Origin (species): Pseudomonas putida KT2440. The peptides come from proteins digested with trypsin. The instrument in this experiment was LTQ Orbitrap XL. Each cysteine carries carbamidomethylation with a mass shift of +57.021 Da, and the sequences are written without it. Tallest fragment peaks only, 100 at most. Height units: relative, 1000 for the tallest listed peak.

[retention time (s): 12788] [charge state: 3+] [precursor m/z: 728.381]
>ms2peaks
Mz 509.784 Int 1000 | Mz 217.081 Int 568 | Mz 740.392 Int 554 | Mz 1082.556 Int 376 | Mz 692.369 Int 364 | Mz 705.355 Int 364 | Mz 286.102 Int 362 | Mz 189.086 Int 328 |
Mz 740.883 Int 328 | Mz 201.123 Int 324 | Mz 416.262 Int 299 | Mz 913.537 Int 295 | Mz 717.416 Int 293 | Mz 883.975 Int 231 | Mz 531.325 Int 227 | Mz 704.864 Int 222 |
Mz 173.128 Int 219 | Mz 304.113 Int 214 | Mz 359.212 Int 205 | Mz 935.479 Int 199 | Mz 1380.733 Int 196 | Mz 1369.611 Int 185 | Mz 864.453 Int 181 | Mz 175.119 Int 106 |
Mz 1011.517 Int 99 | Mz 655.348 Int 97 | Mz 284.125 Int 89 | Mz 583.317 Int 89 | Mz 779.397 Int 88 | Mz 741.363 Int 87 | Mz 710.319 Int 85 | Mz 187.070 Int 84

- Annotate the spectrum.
  692.369 is y5, 864.453 is y7, 1011.517 is y8, 1082.556 is y9, 655.348 is y12++, 1380.733 is y13, 740.392 is y14++, 883.975 is y17++, 217.081 is b2, 304.113 is b3, 286.102 is b3-H2O, 189.086 is a2, 173.128 is int SL-CO, 201.123 is int SL

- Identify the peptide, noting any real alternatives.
  SESLSSIVAGGIAFATPEYRK [99%]

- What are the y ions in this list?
  y5, y7, y8, y9, y12, y13, y14 and y17.

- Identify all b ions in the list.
  b2 and b3.